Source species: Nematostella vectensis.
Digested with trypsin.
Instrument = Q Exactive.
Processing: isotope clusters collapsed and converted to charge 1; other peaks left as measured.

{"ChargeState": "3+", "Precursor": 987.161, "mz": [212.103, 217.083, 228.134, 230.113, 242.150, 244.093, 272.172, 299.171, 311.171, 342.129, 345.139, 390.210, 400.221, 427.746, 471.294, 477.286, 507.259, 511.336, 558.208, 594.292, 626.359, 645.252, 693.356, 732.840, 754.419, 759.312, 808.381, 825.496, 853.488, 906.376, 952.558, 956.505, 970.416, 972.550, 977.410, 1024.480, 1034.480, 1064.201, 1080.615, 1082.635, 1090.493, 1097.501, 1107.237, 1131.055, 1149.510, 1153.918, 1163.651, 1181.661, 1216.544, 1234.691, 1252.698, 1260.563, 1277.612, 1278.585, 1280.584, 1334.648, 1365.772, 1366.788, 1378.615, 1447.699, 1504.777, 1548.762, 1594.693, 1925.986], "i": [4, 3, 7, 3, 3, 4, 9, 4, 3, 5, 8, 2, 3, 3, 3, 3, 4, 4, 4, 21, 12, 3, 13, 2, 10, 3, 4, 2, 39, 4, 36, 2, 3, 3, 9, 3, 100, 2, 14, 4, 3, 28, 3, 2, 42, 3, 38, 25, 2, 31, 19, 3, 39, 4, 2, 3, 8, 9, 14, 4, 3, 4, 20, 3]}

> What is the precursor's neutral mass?
2958.461 Da = 3 × (m/z − 1.00728).

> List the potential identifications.
RQLIDQVVQTALSETQDPEDVSC[+57.0215]TVK
Estimated probability: 99%

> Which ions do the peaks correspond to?
internal-QT-H2O at 212.103 | internal-SE at 217.083 | internal-QV at 228.134 | internal-QT at 230.113 | internal-QL at 242.150 | internal-DQ at 244.093 | internal-DPE at 342.129 | internal-TQD at 345.139 | internal-VQTA at 400.221 | y4 at 507.259 | b4 at 511.336 | y5 at 594.292 | b5 at 626.359 | y6 at 693.356 | b6 at 754.419 | y7 at 808.381 | a7 at 825.496 | b7 at 853.488 | b8 at 952.558 | y9 at 1034.480 | b9 at 1080.615 | y10 at 1149.510 | b10-H2O at 1163.651 | b10 at 1181.661 | b11-H2O at 1234.691 | b11 at 1252.698 | b12 at 1365.772 | y12 at 1378.615 | y14 at 1594.693 | b17 at 1925.986

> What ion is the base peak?
m/z 1034.480 is y9: the last 9 residues (PEDVSCTVK), charge 1+.